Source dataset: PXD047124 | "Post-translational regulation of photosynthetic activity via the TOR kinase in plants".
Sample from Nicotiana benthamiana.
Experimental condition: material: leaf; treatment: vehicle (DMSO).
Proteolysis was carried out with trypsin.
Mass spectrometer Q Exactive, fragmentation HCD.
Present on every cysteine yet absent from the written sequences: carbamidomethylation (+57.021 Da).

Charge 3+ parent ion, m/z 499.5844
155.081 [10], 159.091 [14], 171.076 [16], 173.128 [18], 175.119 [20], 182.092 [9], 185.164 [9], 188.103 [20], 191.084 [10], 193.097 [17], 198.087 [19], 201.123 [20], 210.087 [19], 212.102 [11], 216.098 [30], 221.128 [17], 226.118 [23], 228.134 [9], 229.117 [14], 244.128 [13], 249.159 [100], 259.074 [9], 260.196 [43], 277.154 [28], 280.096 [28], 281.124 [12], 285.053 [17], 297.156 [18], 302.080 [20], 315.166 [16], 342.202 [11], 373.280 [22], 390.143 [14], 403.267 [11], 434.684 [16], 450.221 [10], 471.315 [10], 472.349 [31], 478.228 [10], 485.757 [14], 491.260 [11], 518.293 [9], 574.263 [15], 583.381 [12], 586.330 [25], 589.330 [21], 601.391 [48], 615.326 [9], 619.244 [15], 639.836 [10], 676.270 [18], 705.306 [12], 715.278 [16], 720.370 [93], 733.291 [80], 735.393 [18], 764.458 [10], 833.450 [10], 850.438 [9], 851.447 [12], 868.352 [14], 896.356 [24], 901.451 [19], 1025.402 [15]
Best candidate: SMREDGGYEVILK (confident)
PTMs: none; Chemical formula: C64H105N17O22S; Theoretical neutral mass: 1495.7341 Da; Mass error: -1.8 ppm; Intensity explained: 29%; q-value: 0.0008; Precursor neutral mass: 1495.731 Da
Peak assignments:
m/z 191.084: a2
m/z 260.196: y2
m/z 342.202: internal-EVI
m/z 373.280: y3
m/z 472.349: y4
m/z 583.381: y5-H2O
m/z 601.391: y5
m/z 619.244: b5
m/z 639.836: y11(2+)
m/z 676.270: b6
m/z 715.278: b7-H2O
m/z 733.291: b7
m/z 764.458: y6
m/z 896.356: b8
m/z 1025.402: b9